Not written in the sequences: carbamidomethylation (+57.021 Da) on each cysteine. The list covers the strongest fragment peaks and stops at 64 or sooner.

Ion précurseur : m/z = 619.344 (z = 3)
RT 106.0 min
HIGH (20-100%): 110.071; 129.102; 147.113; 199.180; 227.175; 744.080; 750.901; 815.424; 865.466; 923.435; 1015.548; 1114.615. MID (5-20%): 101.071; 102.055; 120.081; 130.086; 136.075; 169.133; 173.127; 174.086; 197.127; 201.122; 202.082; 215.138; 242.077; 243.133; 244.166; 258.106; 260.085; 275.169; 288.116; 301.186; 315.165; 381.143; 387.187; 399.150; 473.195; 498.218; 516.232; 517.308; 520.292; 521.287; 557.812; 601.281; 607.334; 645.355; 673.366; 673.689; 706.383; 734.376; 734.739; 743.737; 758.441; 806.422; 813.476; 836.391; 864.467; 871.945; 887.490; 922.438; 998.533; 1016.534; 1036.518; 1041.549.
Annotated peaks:
- 147.113: y1 +K
- 275.169: y2 +Q
- 517.308: y4 +NK
- 645.355: y5 +Q
- 758.441: y6 +I
- 887.490: y7 +E
- 1015.548: y8 +Q
- 1114.615: y9 +V
- 557.812: y9^2
- 750.901: y13^2
- 815.424: y14^2 +E
- 227.175: b2 +II
- 129.102: y1-H2O
- 130.086: y1-NH3
- 998.533: y8-NH3
- 806.422: y14-H2O^2
- 199.180: a2
- 288.116: internal EGT
- 387.187: internal GTEV
- 101.071: immonium Q
- 102.055: immonium E
Top hit: IIEGTEVVQEIQNKQK
How sure: 99%
Mods: none
Backbone bonds with an ion: 10 of 15
Source protein: Phosphoinositide 3-kinase regulatory subunit 4 (PIK3R4, Q99570)
Observed mass: 1855.010 Da

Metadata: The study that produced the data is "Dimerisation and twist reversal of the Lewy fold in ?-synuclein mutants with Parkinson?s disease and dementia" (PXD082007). Sample origin: Homo sapiens. Recorded for this sample: material: brain; extract: sarkosyl-insoluble fraction; clinical group: Parkinson's disease; method: label-free LC-MS/MS, Q Exactive Plus. Protein cleavage by trypsin. Which fragmentation method? HCD.